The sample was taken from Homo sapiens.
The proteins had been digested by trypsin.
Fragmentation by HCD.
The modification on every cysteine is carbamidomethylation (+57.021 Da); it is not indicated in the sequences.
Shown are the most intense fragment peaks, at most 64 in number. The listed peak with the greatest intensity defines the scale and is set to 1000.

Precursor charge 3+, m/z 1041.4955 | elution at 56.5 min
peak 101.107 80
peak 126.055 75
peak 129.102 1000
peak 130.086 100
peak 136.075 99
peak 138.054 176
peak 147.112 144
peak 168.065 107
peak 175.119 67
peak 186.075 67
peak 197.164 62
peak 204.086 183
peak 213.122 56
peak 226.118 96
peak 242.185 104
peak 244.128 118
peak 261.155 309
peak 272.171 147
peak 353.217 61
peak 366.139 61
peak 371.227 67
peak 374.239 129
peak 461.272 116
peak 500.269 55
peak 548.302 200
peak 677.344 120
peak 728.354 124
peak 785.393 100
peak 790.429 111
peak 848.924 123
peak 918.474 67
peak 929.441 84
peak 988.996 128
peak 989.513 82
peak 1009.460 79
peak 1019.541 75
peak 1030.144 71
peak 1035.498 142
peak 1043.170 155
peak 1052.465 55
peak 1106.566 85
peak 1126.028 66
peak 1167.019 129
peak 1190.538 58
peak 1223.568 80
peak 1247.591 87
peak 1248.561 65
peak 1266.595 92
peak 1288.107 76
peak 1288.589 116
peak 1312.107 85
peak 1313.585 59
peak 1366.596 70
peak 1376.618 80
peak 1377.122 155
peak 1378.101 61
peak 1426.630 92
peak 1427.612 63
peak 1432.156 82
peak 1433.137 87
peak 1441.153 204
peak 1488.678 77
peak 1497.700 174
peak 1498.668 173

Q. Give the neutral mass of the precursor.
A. With 1.00728 as the proton mass, (m/z − 1.00728) × 3 = 3121.465 Da.

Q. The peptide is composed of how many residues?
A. Peptide length = 26 residues.

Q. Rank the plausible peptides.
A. KLEEENENLRAELQCCSTQLESSLNK (confidence 99%)

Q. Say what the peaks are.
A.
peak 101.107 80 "a1"
peak 126.055 75 "none"
peak 129.102 1000 "y1-H2O"
peak 130.086 100 "y1-NH3"
peak 136.075 99 "none"
peak 138.054 176 "none"
peak 147.112 144 "y1"
peak 168.065 107 "none"
peak 175.119 67 "none"
peak 186.075 67 "none"
peak 197.164 62 "none"
peak 204.086 183 "none"
peak 213.122 56 "none"
peak 226.118 96 "none"
peak 242.185 104 "b2"
peak 244.128 118 "y2-NH3"
peak 261.155 309 "y2"
peak 272.171 147 "none"
peak 353.217 61 "b3-H2O"
peak 366.139 61 "none"
peak 371.227 67 "b3"
peak 374.239 129 "y3"
peak 461.272 116 "y4"
peak 500.269 55 "b4"
peak 548.302 200 "y5"
peak 677.344 120 "y6"
peak 728.354 124 "b12++"
peak 785.393 100 "none"
peak 790.429 111 "y7"
peak 848.924 123 "b14++"
peak 918.474 67 "y8"
peak 929.441 84 "none"
peak 988.996 128 "none"
peak 989.513 82 "none"
peak 1009.460 79 "none"
peak 1019.541 75 "y9"
peak 1030.144 71 "none"
peak 1035.498 142 "precursor-H2O+++"
peak 1043.170 155 "none"
peak 1052.465 55 "b17++"
peak 1106.566 85 "y10"
peak 1126.028 66 "y19++"
peak 1167.019 129 "b19++"
peak 1190.538 58 "none"
peak 1223.568 80 "b20++"
peak 1247.591 87 "y21++"
peak 1248.561 65 "none"
peak 1266.595 92 "y11"
peak 1288.107 76 "none"
peak 1288.589 116 "none"
peak 1312.107 85 "y22++"
peak 1313.585 59 "none"
peak 1366.596 70 "b23-NH3++"
peak 1376.618 80 "y23++"
peak 1377.122 155 "y23++ M+1"
peak 1378.101 61 "none"
peak 1426.630 92 "y12"
peak 1427.612 63 "none"
peak 1432.156 82 "y24-H2O++"
peak 1433.137 87 "none"
peak 1441.153 204 "y24++"
peak 1488.678 77 "b25++"
peak 1497.700 174 "y25++"
peak 1498.668 173 "none"

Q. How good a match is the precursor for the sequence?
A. The expected m/z is 1041.4958, making the error -0.3 ppm.